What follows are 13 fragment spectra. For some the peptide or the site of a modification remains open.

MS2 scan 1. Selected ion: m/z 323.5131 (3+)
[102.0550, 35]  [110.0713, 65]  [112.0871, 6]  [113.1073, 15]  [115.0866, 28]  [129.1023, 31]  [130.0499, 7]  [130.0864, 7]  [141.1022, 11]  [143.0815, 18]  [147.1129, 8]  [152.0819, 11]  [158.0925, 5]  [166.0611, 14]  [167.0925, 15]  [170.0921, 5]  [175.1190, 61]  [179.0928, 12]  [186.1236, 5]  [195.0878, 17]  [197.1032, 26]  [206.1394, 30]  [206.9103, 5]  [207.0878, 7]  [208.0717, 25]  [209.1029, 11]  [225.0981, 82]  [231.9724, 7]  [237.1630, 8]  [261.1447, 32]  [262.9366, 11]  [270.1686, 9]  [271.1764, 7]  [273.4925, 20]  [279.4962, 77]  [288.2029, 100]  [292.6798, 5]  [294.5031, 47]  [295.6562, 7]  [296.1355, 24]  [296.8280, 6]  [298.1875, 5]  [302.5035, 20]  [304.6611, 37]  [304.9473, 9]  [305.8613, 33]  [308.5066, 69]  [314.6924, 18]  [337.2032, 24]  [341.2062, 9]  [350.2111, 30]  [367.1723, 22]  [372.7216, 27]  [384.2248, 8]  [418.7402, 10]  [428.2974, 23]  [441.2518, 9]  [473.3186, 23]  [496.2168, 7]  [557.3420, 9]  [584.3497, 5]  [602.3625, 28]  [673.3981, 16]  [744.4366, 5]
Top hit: SHAAEK[+57.0215]LR (0.90)
Monoisotopic mass: 967.5199 Da | Precursor mass error: -2.5 ppm | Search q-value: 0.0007 | Stretches of unproven order: none
Assignments: 102.0550 Imm-E | 110.0713 Imm-H | 112.0871 Imm-R-17 | 115.0866 internal-AA-28 | 143.0815 internal-AA | 158.0925 y1-17 | 175.1190 y1 | 197.1032 a2 | 207.0878 b2-18 | 209.1029 internal-HA | 225.0981 b2 | 237.1630 y3(2+) | 271.1764 y2-17 | 288.2029 y2 | 292.6798 y4-18(2+) | 294.5031 y7(3+) | 296.1355 b3 | 337.2032 y5(2+) | 367.1723 b4 | 372.7216 y6(2+) | 441.2518 y7(2+) | 473.3186 y3 | 496.2168 b5 | 584.3497 y4-18 | 602.3625 y4 | 673.3981 y5 | 744.4366 y6

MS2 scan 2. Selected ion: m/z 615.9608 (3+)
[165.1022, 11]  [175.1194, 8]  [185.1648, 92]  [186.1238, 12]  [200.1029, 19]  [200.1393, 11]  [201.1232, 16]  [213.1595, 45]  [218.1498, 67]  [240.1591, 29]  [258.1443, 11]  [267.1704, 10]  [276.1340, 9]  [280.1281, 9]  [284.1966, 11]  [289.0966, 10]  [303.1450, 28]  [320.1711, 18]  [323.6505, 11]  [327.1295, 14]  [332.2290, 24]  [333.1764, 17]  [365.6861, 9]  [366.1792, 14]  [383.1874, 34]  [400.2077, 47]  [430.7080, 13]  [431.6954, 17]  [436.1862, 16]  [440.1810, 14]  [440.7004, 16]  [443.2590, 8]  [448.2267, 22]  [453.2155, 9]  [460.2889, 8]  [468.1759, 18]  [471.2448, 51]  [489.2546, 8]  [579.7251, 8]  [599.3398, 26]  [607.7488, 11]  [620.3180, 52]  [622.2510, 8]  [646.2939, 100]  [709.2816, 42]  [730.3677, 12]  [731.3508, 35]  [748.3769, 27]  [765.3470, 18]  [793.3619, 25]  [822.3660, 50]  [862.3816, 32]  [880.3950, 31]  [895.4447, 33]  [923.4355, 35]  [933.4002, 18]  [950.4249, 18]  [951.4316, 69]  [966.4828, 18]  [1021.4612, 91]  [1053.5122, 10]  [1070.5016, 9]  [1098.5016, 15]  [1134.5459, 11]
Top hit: YRPNDFSAFQC[+57.0215]QKK[+57.0215] (0.55); else YRPNDFSAFQC[+57.0215]QK[+57.0215]K (0.15); else another sequence or form (0.30)
Assignments (first sequence): 186.1238 y1-18 | 303.1450 b2-17 | 320.1711 b2 | 323.6505 b5(2+) | 327.1295 internal-PND | 332.2290 y2 | 366.1792 y5-17(2+) | 431.6954 b7-18(2+) | 440.7004 b7(2+) | 443.2590 y3-17 | 448.2267 y6(2+) | 453.2155 internal-FSAF | 460.2889 y3 | 620.3180 y4 | 646.2939 b5 | 731.3508 y5-17 | 748.3769 y5 | 793.3619 b6 | 862.3816 b7-18 | 880.3950 b7 | 895.4447 y6 | 923.4355 parent(2+) | 951.4316 b8 | 966.4828 y7 | 1053.5122 y8 | 1070.5016 a9 | 1098.5016 b9

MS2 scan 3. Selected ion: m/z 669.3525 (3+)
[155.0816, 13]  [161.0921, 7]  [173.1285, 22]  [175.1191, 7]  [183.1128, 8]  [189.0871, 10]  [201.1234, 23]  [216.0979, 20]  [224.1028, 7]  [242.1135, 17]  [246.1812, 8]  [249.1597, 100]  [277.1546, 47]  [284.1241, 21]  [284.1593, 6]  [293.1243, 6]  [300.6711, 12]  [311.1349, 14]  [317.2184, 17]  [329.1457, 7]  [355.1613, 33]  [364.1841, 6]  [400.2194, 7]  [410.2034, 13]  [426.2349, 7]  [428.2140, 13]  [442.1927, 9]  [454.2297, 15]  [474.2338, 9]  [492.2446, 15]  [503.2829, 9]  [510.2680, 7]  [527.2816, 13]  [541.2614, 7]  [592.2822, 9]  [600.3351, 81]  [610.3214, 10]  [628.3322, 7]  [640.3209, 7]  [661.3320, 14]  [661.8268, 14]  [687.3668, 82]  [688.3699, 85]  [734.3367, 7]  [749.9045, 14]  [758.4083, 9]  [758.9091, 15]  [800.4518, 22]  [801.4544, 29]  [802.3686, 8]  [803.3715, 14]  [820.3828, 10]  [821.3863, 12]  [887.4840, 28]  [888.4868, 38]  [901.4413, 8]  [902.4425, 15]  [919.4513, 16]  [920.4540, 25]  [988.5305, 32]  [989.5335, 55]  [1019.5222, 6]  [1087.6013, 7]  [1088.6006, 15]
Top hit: YISQPGSSVVTSLSPGEAVK (0.99)
Monoisotopic mass: 2005.0368 Da | Precursor mass error: -0.6 ppm | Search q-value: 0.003 | Termini: one end was not made by the enzyme | Stretches of unproven order: Y1-I2, P5-S8, G16-E17, V19-K20
Assignments: 155.0816 internal-PG | 161.0921 internal-TS-28 | 173.1285 internal-IS-28 | 183.1128 internal-IS-18 | 189.0871 internal-TS | 201.1234 internal-IS | 216.0979 internal-SQ | 224.1028 internal-PGS-18 | 242.1135 internal-PGS | 246.1812 y2 | 249.1597 a2 | 277.1546 b2 | 284.1241 internal-PGE | 300.6711 y6(2+) | 317.2184 y3 | 329.1457 internal-PGSS | 355.1613 internal-PGEA | 364.1841 b3 | 426.2349 internal-ISQP | 428.2140 internal-PGSSV | 454.2297 internal-PGEAV | 474.2338 b4-18 | 492.2446 b4 | 503.2829 y5 | 527.2816 internal-PGSSVV | 600.3351 y6 | 687.3668 y7 | 800.4518 y8 | 802.3686 b8-18 | 820.3828 b8 | 887.4840 y9 | 901.4413 b9-18 | 919.4513 b9 | 988.5305 y10 | 1087.6013 y11

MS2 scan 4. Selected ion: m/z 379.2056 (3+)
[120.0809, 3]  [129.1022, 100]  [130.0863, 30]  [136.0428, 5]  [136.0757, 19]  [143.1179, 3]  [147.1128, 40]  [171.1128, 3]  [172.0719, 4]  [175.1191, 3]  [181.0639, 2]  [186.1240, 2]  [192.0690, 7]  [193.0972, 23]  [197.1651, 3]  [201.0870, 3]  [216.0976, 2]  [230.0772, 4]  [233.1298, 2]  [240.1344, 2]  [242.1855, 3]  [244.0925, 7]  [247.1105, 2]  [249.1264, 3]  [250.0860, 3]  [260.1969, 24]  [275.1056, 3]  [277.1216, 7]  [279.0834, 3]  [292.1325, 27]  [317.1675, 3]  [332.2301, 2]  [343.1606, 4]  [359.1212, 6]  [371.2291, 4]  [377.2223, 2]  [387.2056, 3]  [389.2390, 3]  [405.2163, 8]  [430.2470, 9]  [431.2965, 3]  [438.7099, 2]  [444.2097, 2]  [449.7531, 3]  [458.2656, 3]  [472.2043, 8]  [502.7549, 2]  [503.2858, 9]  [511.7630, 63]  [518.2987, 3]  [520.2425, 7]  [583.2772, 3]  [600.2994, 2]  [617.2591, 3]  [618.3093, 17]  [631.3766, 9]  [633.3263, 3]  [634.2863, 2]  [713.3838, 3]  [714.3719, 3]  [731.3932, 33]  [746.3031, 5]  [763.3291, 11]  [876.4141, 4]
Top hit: IM[+31.9898]KLDNEIK (0.90)
Monoisotopic mass: 1134.5955 Da | Precursor mass error: -0.4 ppm | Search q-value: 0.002 | Stretches of unproven order: none
Assignments: 129.1022 y1-18 | 130.0863 y1-17 | 147.1128 y1 | 216.0976 internal-NE-28 | 230.0772 internal-DN | 242.1855 y2-18 | 244.0925 internal-NE | 249.1264 a2 | 260.1969 y2 | 277.1216 b2 | 292.1325 internal-M[+31.9898]K | 317.1675 b5(2+) | 343.1606 internal-LDN | 359.1212 internal-DNE | 371.2291 y3-18 | 377.2223 a3 | 387.2056 b3-18 | 389.2390 y3 | 405.2163 b3 | 430.2470 y7(2+) | 438.7099 b7(2+) | 472.2043 internal-LDNE | 502.7549 y8-18(2+) | 503.2858 y4 | 511.7630 y8(2+) | 518.2987 b4 | 520.2425 internal-M[+31.9898]KLD | 600.2994 y5-18 | 618.3093 y5 | 633.3263 b5 | 713.3838 y6-18 | 714.3719 y6-17 | 731.3932 y6 | 876.4141 b7

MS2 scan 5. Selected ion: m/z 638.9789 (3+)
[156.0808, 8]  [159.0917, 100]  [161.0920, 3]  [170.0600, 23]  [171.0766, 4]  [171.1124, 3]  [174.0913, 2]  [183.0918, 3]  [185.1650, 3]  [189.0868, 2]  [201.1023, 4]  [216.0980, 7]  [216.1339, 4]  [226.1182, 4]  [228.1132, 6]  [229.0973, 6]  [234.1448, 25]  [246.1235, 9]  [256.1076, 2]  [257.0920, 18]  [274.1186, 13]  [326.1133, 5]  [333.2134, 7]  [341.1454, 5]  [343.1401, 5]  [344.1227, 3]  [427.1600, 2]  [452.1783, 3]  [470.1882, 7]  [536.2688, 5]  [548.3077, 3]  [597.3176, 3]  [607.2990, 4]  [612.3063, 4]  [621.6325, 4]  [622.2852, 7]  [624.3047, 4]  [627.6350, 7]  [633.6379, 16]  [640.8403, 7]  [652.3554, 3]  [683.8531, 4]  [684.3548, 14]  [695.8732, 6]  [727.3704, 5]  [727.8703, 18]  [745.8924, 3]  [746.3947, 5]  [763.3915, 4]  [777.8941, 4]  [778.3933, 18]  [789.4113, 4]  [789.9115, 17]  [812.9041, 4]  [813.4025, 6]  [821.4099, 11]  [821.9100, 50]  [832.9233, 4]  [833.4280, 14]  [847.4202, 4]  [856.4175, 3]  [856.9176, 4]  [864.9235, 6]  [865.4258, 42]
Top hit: WSSTSSSKIM[+57.0215]SQSQVSK (0.50); else WSSTSSSK[+57.0215]IMSQSQVSK (0.20); else another sequence or form (0.30)
Assignments (first sequence): 159.0917 Imm-W | 216.1339 y2-18 | 234.1448 y2 | 246.1235 a2 | 256.1076 b2-18 | 274.1186 b2 | 333.2134 y3 | 343.1401 b3-18 | 548.3077 y5 | 683.8531 y12(2+) | 727.3704 y13(2+) | 763.3915 y7 | 777.8941 y14(2+) | 812.9041 y15-17(2+) | 813.4025 y15-17(2+)+i | 821.4099 y15(2+) | 856.4175 y16-17(2+) | 856.9176 y16-17(2+)+i | 864.9235 y16(2+)

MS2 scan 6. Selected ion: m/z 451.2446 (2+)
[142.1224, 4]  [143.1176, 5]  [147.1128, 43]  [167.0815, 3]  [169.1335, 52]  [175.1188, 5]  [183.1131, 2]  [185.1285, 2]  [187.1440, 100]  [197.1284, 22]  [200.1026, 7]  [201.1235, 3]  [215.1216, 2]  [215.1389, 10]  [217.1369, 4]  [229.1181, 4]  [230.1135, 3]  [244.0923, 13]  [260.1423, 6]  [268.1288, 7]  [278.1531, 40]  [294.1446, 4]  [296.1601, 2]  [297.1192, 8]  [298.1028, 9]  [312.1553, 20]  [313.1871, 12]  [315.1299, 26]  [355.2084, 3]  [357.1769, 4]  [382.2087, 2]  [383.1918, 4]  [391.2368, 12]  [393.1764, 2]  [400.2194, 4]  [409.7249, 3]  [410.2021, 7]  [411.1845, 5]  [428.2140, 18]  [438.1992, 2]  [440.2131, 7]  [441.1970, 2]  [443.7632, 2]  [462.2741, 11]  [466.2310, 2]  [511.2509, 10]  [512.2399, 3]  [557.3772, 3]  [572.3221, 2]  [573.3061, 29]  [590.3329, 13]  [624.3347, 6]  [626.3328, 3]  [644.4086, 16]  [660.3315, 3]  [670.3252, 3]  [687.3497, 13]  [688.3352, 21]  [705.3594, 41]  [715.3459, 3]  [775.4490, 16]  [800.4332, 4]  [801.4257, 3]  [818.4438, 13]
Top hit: T[-18.0106]LDQAIMK (0.90)
Monoisotopic mass: 900.4739 Da | Precursor mass error: +0.8 ppm | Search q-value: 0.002 | Stretches of unproven order: none
Assignments: 147.1128 y1 | 169.1335 a2 | 185.1285 internal-AI | 197.1284 b2 | 200.1026 internal-QA | 201.1235 internal-LD-28 | 229.1181 internal-LD | 244.0923 internal-DQ | 260.1423 y2-18 | 278.1531 y2 | 294.1446 b3-18 | 312.1553 b3 | 313.1871 internal-QAI | 315.1299 internal-DQA | 357.1769 internal-LDQ | 391.2368 y3 | 409.7249 y7(2+) | 428.2140 internal-LDQA | 440.2131 b4 | 462.2741 y4 | 511.2509 b5 | 573.3061 y5-17 | 590.3329 y5 | 624.3347 b6 | 687.3497 y6-18 | 688.3352 y6-17 | 705.3594 y6 | 800.4332 y7-18 | 818.4438 y7

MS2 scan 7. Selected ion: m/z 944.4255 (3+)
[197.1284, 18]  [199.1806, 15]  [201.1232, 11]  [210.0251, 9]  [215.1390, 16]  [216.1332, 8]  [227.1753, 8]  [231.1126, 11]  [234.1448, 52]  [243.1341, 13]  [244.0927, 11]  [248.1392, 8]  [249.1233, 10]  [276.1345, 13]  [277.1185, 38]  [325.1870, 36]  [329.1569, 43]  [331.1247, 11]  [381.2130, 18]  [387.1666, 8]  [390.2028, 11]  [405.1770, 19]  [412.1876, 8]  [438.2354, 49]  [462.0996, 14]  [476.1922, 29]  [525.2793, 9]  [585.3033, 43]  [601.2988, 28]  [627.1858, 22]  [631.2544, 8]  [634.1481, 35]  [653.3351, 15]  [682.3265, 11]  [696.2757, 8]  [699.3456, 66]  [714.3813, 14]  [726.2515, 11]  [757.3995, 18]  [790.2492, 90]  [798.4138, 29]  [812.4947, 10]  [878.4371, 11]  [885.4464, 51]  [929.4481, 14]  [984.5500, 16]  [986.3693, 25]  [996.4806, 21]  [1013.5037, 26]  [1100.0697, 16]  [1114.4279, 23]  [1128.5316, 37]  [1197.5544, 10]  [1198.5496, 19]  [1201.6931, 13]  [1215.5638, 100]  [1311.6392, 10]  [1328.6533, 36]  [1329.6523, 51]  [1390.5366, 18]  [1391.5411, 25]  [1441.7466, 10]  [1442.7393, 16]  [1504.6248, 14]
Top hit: YC[+47.9847]M[+15.9949]GDRPVQFEILSDQSVNFGFSK (0.85); else another sequence or form (0.15)
Monoisotopic mass: 2830.2578 Da | Precursor mass error: -1.1 ppm | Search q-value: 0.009 | Stretches of unproven order: Y1-M3, G4-D5, P7-V8, S23-K24
Assignments: 197.1284 internal-PV | 199.1806 internal-IL-28 | 201.1232 internal-LS | 215.1390 internal-EI-28 | 216.1332 y2-18 | 227.1753 internal-IL | 234.1448 y2 | 243.1341 internal-EI | 244.0927 internal-DQ | 248.1392 internal-QF-28 | 249.1233 internal-FE-28 | 276.1345 internal-QF | 277.1185 internal-FE | 325.1870 internal-PVQ | 329.1569 internal-GDR | 331.1247 internal-SDQ | 381.2130 y3 | 387.1666 internal-QFE-18 | 390.2028 internal-FEI | 405.1770 internal-QFE | 438.2354 y4 | 462.0996 b3 | 476.1922 internal-M[+15.9949]GDR | 585.3033 y5 | 601.2988 internal-PVQFE | 631.2544 b10(2+) | 634.1481 b5 | 699.3456 y6 | 714.3813 internal-PVQFEI | 726.2515 b6-64 | 790.2492 b6 | 798.4138 y7 | 885.4464 y8 | 986.3693 b8 | 996.4806 y9-17 | 1013.5037 y9 | 1114.4279 b9 | 1128.5316 y10 | 1197.5544 y11-18 | 1215.5638 y11 | 1328.6533 y12 | 1329.6523 y12+i | 1390.5366 b11 | 1391.5411 b11+i

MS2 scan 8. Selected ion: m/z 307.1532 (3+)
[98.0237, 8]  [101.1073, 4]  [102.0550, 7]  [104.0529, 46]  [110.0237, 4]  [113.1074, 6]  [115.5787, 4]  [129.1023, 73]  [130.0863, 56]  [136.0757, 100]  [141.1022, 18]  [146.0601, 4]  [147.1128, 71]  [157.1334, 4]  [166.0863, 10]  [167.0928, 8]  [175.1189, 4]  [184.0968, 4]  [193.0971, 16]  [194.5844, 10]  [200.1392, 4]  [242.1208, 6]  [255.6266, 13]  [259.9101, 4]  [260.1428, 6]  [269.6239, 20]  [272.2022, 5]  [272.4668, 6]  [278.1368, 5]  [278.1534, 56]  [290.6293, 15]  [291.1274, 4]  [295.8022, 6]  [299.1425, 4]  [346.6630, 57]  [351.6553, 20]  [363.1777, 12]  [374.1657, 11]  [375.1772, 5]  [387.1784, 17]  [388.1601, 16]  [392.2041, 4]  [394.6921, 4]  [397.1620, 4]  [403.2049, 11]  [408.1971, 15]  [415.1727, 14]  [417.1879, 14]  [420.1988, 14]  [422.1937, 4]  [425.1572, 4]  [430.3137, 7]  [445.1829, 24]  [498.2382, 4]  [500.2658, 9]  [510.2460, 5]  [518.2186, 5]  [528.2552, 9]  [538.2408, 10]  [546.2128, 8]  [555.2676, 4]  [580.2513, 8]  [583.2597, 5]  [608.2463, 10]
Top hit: unassigned

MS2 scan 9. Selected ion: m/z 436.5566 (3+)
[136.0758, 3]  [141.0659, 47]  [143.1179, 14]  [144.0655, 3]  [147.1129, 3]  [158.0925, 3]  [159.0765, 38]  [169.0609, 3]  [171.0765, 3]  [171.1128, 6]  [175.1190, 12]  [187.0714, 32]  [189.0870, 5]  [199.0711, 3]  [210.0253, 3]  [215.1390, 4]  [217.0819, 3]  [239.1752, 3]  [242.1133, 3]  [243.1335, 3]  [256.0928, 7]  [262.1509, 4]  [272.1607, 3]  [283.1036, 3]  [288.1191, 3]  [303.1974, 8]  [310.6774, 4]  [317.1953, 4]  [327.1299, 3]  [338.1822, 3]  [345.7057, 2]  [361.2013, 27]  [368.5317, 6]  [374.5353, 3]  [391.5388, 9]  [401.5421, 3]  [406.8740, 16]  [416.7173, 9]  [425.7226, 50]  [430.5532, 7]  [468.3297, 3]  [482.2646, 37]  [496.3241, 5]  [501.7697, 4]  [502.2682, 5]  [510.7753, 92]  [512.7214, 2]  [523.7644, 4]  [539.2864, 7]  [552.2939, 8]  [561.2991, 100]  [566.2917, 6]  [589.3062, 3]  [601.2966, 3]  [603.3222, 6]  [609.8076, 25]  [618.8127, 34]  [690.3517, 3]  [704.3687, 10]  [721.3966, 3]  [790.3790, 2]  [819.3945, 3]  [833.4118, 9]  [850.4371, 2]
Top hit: ADTGLETSTR[+14.0157]SR (0.85); else another sequence or form (0.15)
Monoisotopic mass: 1306.6477 Da | Precursor mass error: +0.2 ppm | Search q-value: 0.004 | Stretches of unproven order: S8-R10
Assignments: 143.1179 internal-GL-28 | 158.0925 y1-17 | 159.0765 a2 | 169.0609 b2-18 | 171.0765 internal-TS-18 | 171.1128 internal-GL | 175.1190 y1 | 187.0714 b2 | 189.0870 internal-TS | 199.0711 internal-DT-18 | 215.1390 internal-LE-28 | 217.0819 internal-DT | 243.1335 internal-LE | 262.1509 y2 | 272.1607 internal-TGL | 288.1191 b3 | 310.6774 y5(2+) | 327.1299 b4-18 | 361.2013 y6(2+) | 374.5353 y10(3+) | 416.7173 y7-18(2+) | 425.7226 y7(2+) | 430.5532 parent-18(3+) | 482.2646 y8(2+) | 501.7697 y9-18(2+) | 510.7753 y9(2+) | 523.7644 b10(2+) | 552.2939 y10-18(2+) | 561.2991 y10(2+) | 603.3222 y5-17 | 609.8076 y11-18(2+) | 618.8127 y11(2+) | 704.3687 y6-17 | 721.3966 y6 | 833.4118 y7-17 | 850.4371 y7

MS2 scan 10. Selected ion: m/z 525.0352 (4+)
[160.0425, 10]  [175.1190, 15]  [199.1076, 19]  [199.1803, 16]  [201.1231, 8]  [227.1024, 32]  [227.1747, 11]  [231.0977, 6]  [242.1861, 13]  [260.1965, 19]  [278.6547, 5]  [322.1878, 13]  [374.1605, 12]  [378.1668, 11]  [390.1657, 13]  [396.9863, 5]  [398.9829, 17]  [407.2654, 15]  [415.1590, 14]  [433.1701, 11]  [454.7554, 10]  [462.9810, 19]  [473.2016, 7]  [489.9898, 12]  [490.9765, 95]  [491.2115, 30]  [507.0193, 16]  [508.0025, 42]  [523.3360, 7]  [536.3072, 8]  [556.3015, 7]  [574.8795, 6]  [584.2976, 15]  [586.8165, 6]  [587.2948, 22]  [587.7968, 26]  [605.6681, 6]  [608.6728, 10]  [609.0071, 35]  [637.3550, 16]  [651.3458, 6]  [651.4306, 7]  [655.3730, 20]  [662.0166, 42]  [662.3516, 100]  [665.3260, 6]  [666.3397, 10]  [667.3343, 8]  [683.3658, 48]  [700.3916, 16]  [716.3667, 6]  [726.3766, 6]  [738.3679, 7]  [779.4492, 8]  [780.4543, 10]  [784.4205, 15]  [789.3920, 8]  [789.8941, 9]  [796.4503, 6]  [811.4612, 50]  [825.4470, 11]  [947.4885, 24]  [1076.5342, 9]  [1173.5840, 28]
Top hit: IC[+57.0215]GRPIVKPEYFTEFLK (0.90); else IC[+57.0215]GRPVIKPEYFTEFLK (0.10)
Monoisotopic mass: 2096.1129 Da | Precursor mass error: -0.6 ppm | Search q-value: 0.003 | Termini: one end was not made by the enzyme | Stretches of unproven order: G3-P5, I6-V7, L16-K17
Assignments (first sequence): 242.1861 y2-18 | 260.1965 y2 | 374.1605 internal-C[+57.0215]GR | 378.1668 internal-FTE | 390.1657 internal-PEY | 407.2654 y3 | 536.3072 y4 | 556.3015 a5 | 584.2976 b5 | 587.2948 y9(2+) | 587.7968 y9(2+)+i | 608.6728 y15(3+) | 637.3550 y5 | 651.3458 y10(2+) | 662.0166 y16(3+) | 784.4205 y6 | 796.4503 b7 | 947.4885 y7 | 1076.5342 y8 | 1173.5840 y9

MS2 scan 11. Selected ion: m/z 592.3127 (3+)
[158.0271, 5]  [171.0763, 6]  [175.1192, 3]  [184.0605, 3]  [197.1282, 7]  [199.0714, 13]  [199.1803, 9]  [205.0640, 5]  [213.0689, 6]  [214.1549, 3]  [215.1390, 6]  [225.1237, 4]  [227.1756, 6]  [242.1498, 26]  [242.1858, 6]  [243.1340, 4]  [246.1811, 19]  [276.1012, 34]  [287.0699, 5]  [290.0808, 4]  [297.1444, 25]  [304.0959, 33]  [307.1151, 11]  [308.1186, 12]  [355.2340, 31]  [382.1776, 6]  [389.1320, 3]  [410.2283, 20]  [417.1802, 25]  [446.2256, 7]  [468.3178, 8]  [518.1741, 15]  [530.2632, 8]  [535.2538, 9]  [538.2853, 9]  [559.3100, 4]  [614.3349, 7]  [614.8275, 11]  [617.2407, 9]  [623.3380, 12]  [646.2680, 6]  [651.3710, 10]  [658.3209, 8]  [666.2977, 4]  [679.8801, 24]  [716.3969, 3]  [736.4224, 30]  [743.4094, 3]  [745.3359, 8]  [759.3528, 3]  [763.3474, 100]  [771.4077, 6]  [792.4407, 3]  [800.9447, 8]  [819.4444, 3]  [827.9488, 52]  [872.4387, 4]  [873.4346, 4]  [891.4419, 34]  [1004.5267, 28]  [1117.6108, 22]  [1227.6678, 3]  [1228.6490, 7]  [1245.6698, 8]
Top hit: C[+71.0371]EILQLLKPMC[+57.0215]EVK (0.90)
Monoisotopic mass: 1773.9191 Da | Precursor mass error: -1.6 ppm | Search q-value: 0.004 | Stretches of unproven order: C11-E12, V13-K14
Assignments: 199.1803 internal-IL-28 | 214.1549 internal-LQ-28 | 215.1390 internal-EI-28 | 225.1237 internal-EI-18 | 227.1756 internal-IL | 242.1498 internal-LQ | 242.1858 internal-LK | 243.1340 internal-EI | 246.1811 y2 | 276.1012 a2 | 290.0808 internal-C[+57.0215]E | 304.0959 b2 | 355.2340 internal-ILQ | 382.1776 y6(2+) | 389.1320 internal-PMC[+57.0215] | 417.1802 b3 | 446.2256 y7(2+) | 468.3178 internal-ILQL | 518.1741 internal-PMC[+57.0215]E | 530.2632 b4 | 535.2538 y4 | 559.3100 y9(2+) | 614.3349 y10-18(2+) | 614.8275 y10-17(2+) | 617.2407 internal-PMC[+57.0215]EV | 623.3380 y10(2+) | 658.3209 b5 | 666.2977 y5 | 679.8801 y11(2+) | 736.4224 y12(2+) | 743.4094 a6 | 745.3359 y6-18 | 763.3474 y6 | 771.4077 b6 | 800.9447 y13(2+) | 873.4346 y7-18 | 891.4419 y7 | 1004.5267 y8 | 1117.6108 y9 | 1227.6678 y10-18 | 1228.6490 y10-17 | 1245.6698 y10

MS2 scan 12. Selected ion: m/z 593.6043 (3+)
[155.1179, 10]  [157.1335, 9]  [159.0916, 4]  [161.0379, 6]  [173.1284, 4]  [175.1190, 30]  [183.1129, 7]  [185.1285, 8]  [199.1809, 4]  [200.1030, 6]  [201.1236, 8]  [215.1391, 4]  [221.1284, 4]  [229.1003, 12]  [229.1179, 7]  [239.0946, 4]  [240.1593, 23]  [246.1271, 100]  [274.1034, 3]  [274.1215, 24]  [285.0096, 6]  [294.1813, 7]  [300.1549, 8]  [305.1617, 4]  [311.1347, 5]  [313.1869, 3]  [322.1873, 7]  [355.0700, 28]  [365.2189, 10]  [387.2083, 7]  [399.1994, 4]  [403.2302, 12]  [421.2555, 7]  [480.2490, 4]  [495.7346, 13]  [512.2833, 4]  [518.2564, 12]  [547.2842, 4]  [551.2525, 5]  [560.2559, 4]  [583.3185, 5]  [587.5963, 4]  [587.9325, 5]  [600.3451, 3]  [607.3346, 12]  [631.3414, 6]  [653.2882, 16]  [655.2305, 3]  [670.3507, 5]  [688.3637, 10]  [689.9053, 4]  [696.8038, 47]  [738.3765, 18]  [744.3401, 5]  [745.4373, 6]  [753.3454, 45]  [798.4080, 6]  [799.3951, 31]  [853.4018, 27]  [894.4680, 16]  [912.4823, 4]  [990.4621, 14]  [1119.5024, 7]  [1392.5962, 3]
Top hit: C[+57.0215]LLSGEEHDMWVFR (0.99)
Monoisotopic mass: 1777.7916 Da | Precursor mass error: -0.3 ppm | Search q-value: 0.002 | Termini: one end was not made by the enzyme | Stretches of unproven order: C1-L2, G5-E6
Assignments: 159.0916 Imm-W | 173.1284 internal-LS-28 | 175.1190 y1 | 183.1129 internal-LS-18 | 201.1236 internal-LS | 246.1271 a2 | 274.1034 internal-SGE | 274.1215 b2 | 305.1617 y2-17 | 322.1873 y2 | 387.2083 b3 | 421.2555 y3 | 495.7346 y7(2+) | 551.2525 y8-18(2+) | 560.2559 y8(2+) | 587.5963 parent-18(3+) | 587.9325 parent-17(3+) | 607.3346 y4 | 653.2882 y10(2+) | 696.8038 y11(2+) | 738.3765 y5 | 744.3401 y12-18(2+) | 753.3454 y12(2+) | 853.4018 y6 | 990.4621 y7 | 1119.5024 y8 | 1392.5962 y11

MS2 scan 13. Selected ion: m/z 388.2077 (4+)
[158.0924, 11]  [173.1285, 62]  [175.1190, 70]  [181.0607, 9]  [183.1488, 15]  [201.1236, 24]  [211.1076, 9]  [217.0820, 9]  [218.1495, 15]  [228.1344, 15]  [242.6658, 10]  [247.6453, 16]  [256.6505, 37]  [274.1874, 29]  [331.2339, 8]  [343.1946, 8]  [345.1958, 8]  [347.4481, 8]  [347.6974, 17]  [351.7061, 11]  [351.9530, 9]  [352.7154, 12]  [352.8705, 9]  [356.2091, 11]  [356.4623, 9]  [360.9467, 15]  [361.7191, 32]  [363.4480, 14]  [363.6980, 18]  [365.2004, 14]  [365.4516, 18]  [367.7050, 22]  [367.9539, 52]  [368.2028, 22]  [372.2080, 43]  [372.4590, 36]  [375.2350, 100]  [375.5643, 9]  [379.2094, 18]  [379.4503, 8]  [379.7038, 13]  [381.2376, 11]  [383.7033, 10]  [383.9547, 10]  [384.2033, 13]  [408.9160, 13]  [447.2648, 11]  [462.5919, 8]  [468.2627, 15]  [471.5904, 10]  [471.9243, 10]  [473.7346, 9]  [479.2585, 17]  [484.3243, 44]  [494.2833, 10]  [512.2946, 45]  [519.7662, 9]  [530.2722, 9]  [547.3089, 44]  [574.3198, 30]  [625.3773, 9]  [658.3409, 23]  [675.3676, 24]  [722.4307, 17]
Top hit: M[+15.9949]NMHK[+57.0215]IPLHTVR (0.20); else [+57.0215]-MNM[+15.9949]HKIPLHTVR (0.15); else M[+15.9949]NMH[+57.0215]KIPLHTVR (0.15); else [+57.0215]-M[+15.9949]NMHKIPLHTVR (0.10); else another sequence or form (0.40)
Assignments (first sequence): 158.0924 y1-17 | 175.1190 y1 | 247.6453 y4-18(2+) | 256.6505 y4(2+) | 274.1874 y2 | 352.7154 y6-18(2+) | 361.7191 y6(2+) | 372.2080 parent-64(4+) | 372.4590 parent-64(4+)+i | 375.2350 y3 | 383.7033 parent-18(4+) | 383.9547 parent-17(4+) | 384.2033 parent-17(4+)+i | 468.2627 y11(3+) | 494.2833 y4-18 | 512.2946 y4 | 519.7662 b8(2+) | 625.3773 y5 | 722.4307 y6

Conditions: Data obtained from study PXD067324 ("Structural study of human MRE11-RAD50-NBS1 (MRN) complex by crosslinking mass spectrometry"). Species sampled: Homo sapiens. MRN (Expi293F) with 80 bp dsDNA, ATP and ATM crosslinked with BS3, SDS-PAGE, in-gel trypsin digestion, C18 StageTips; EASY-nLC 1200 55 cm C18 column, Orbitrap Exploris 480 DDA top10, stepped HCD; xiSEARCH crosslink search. Peptides were produced with trypsin as the protease. MS used: Orbitrap Exploris 480. Fragments with a clear isotope pattern were recalculated as singly charged ions.